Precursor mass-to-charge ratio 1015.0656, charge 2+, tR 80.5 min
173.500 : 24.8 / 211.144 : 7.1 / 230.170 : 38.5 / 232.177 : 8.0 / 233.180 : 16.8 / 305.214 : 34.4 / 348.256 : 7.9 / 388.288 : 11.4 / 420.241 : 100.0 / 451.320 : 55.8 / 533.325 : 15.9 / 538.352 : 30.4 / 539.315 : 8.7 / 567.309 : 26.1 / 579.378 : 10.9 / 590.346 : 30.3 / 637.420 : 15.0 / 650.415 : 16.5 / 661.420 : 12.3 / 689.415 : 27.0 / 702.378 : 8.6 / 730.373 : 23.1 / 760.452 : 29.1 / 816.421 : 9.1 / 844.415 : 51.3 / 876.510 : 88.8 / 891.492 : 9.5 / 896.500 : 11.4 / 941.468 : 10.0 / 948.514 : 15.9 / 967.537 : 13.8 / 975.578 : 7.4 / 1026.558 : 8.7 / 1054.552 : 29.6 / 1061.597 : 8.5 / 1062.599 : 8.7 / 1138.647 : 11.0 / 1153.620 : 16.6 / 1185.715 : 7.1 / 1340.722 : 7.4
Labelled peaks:
| m/z | ion |
|---|---|
| 420.241 | b1+ |
| 876.510 | y5+ |
| 451.320 | y1+ |
| 844.415 | b4+ |
| 305.214 | intact tag |
| 1054.552 | b6+ |
| 567.309 | b2+ |
| 730.373 | b3+ |
| 1153.620 | b7+ |
| 650.415 | y3+ |
| 579.378 | y2+ |
| 941.468 | b5+ |
| 816.421 | a4+ |
| 539.315 | a2+ |
| 1026.558 | a6+ |
| 702.378 | a3+ |
| 975.578 | y6+ |
| 1185.715 | y8+ |
| 211.144 | int(PL) |
Best hit: (+304.21)-DFYNPLVPEAQK(+304.21) (confidence 0.99)
Chemical formula: C82[13C]14H147N17[15N]4O26
Calculated monoisotopic mass: 2028.1177 Da
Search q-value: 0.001
Protein match: Claudin-3 (Cldn3, Q63400)
Location: 145-156
Taxon: Rattus norvegicus
Precursor neutral mass: 2028.117 Da
Order not fixed by the main ion series: P8-E9

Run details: Origin (species): Rattus norvegicus. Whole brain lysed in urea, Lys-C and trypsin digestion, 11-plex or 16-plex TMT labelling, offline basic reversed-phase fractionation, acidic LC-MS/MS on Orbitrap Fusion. Conditions of this sample: material: whole brain. Proteins were proteolysed with trypsin. The instrument was Orbitrap Fusion, and the fragmentation method was HCD.